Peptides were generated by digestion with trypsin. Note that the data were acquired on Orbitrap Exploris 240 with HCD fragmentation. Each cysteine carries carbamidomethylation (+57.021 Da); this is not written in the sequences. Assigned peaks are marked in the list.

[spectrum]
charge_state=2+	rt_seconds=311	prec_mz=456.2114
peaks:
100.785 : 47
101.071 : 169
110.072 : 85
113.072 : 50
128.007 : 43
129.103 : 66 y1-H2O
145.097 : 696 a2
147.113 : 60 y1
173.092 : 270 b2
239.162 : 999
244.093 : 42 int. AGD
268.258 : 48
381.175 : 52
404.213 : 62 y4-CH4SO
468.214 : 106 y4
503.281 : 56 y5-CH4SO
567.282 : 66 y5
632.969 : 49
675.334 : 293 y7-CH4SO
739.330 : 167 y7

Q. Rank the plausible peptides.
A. TAGDVSSM[Oxidation]K
Conf.: high

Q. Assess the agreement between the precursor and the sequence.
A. Error +1.8 ppm vs. calculated m/z 456.2106.